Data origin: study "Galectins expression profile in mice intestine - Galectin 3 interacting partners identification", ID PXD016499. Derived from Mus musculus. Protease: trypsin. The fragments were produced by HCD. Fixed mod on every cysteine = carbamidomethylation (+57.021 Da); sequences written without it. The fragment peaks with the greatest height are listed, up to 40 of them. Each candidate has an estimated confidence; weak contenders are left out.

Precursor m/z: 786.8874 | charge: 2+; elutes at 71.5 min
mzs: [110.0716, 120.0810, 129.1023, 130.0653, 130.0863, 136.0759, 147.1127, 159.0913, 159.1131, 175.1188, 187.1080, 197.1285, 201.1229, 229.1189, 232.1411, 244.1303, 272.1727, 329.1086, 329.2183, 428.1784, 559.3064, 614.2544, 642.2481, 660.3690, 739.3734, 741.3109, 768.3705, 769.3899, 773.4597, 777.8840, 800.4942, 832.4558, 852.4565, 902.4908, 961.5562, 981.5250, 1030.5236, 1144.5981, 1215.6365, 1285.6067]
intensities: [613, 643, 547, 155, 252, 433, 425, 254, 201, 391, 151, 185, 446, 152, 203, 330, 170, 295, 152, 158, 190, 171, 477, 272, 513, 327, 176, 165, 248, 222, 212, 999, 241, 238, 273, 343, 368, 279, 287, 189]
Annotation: imm. H 110.0716; imm. F 120.0810; y1-H2O 129.1023; y1-NH3 130.0863; y1 147.1127; y3-H2O 329.2183; a5 614.2544; b5 642.2481; y6-H2O 660.3690; b6 741.3109; precursor-H2O++ 777.8840; y8 832.4558
Best hit: (ac)-FADEHVPGSPFTVK (35%)
Precursor neutral mass: 1571.760 Da